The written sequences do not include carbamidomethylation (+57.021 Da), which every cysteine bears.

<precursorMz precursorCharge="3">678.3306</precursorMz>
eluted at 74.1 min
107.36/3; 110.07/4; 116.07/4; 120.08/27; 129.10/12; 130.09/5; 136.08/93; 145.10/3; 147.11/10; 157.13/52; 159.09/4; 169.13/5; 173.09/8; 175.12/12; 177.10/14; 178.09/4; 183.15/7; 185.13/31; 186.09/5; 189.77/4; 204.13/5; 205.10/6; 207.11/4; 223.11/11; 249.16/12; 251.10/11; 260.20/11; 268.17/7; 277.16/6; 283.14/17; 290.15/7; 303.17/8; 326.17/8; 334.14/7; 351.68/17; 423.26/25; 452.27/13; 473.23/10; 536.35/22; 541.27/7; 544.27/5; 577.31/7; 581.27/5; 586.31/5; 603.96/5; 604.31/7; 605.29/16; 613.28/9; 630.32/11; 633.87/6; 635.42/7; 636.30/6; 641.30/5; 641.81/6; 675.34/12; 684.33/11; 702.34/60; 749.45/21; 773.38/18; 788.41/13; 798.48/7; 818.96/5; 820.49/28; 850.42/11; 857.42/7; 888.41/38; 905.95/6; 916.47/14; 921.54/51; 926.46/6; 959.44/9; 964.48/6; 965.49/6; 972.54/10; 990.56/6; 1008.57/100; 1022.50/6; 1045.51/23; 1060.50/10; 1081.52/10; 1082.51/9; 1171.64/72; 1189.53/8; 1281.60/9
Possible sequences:
1) ATLGSFAPVETADAPSVEDR 99%
PTMs: none
Elemental formula: C87H137N23O33
Calculated monoisotopic mass: 2031.9749 Da
Bonds covered: 11 of 19
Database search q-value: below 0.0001
Protein's organism: Toxoplasma gondii
Order not shown by the fragments: A1-T2, L3-F6, A7-V9, S16-E18
Explained peaks:
120.08,Imm-F
145.10,a(2)
173.09,b(2)
175.12,y(1)
268.17,b(3)-18
290.15,y(2)
326.17,int(PVE)
351.68,y(6)^2
577.31,b(6)
605.29,y(5)
613.28,int(PVETAD)
630.32,b(7)-18
684.33,y(6)-18
702.34,y(6)
773.38,y(7)
888.41,y(8)
959.44,y(9)
1060.50,y(10)
1189.53,y(11)
Apparently also in the isolation window: ALYSTANVLYIK, charge 2, m/z 678.38; its peaks: y(1) 147.11, b(2) 185.13, y(2) 260.20, y(3) 423.26, y(4) 536.35, y(5) 635.42, y(6) 749.45, y(7) 820.49, y(8) 921.54, y(9) 1008.57, y(10) 1171.64

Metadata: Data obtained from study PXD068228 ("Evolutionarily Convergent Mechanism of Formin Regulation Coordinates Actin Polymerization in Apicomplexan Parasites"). The sample is from Toxoplasma gondii ME49. Experimental condition: strain: ME49; extract: in-gel tryptic digest. The digest was prepared with trypsin. Spectra were acquired on Orbitrap Eclipse.